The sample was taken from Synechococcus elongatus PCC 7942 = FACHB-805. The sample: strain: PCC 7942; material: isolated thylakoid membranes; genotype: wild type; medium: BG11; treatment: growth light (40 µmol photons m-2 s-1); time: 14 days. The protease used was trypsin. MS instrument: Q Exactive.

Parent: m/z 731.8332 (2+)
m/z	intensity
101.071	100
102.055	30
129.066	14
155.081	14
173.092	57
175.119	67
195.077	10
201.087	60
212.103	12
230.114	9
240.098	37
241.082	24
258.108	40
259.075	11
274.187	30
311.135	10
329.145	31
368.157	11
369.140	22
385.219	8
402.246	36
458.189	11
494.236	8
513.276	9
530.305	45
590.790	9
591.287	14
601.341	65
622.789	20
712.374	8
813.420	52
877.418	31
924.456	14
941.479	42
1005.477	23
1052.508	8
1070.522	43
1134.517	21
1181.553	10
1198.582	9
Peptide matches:
* AEQEQM(ox)EAQQVR, probability 0.99
Monoisotopic mass: 1461.6518 Da
Precursor mass error: +0.0 ppm
Share of listed intensity explained: 84%
Cleavages seen: 9 of 11
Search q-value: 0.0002
Protein's organism: Synechococcus elongatus
Neutral mass: 1461.652 Da
Residues the ladder does not order: A1-E2, M6-E7
Peak identities: imm. Q = 101.071; imm. E = 102.055; a2 = 173.092; y1 = 175.119; b2 = 201.087; int(EQ-CO) = 230.114; int(EQ-H2O) = 240.098; int(EQ) = 258.108; y2 = 274.187; b3-H2O = 311.135; b3 = 329.145; y3-NH3 = 385.219; y3 = 402.246; b4 = 458.189; y8-H2O²⁺ = 494.236; y4-NH3 = 513.276; y4 = 530.305; y5 = 601.341; y10-H2O²⁺ = 622.789; y6-H2O = 712.374; y7-CH4SO = 813.420; y7 = 877.418; y8-CH4SO = 941.479; y8 = 1005.477; y9-CH4SO = 1070.522; y9 = 1134.517; y10-CH4SO = 1198.582